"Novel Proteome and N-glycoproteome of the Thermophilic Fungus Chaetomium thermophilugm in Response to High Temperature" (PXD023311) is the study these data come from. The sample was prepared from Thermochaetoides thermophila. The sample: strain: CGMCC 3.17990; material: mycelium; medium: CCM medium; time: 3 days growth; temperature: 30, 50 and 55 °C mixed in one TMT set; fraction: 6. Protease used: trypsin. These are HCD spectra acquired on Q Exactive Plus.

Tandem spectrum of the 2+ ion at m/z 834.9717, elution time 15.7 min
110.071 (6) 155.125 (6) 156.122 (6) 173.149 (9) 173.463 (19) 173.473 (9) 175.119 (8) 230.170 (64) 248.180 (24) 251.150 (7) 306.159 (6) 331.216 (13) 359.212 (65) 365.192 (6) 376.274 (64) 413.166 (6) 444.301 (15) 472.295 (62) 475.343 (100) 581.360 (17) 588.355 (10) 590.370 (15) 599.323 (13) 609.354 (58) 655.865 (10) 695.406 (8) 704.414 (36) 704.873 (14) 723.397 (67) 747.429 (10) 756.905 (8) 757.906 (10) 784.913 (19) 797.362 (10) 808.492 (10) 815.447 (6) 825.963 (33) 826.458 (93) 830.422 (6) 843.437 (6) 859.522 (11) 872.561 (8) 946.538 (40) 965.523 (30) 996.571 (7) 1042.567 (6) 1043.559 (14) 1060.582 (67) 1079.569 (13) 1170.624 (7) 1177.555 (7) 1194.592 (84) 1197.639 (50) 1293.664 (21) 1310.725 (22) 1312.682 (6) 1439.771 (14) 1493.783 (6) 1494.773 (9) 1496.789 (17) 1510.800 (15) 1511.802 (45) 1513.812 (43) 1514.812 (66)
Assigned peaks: {"376.274": "y1+ +K(tmt)", "475.343": "y2+ +V", "590.370": "y3+ +D", "704.414": "y4+ +N", "946.538": "y6+ +IE", "1060.582": "y7+ +N", "1197.639": "y8+ +H", "599.323": "y8++", "1310.725": "y9+ +L", "655.865": "y9++", "359.212": "b1+ +(tmt)-E", "472.295": "b2+ +L", "609.354": "b3+ +H", "723.397": "b4+ +N", "965.523": "b6+ +IE", "1079.569": "b7+ +N", "1194.592": "b8+ +D", "1293.664": "b9+ +V", "815.447": "y5-H2O+", "1042.567": "y7-H2O+", "1043.559": "y7-NH3+", "1177.555": "b8-NH3+", "331.216": "a1+", "444.301": "a2+", "581.360": "a3+", "695.406": "a4+", "825.963": "parent-H2O++", "826.458": "parent-NH3++", "251.150": "int(LH)", "365.192": "int(LHN)", "110.071": "imm(H)", "230.170": "cleaved tag"}
Top hit: (tmt)-ELHNIENDVK(tmt), secure, 99%
Elemental formula: C67[13C]8H123N17[15N]2O23; Precursor mass error: +2.4 ppm; Matched intensity: 71%; Bond coverage: 8 of 9; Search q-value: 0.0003; From protein: V-type proton ATPase subunit C (CTHT_0059350, G0SEQ7); Precursor neutral mass: 1667.929 Da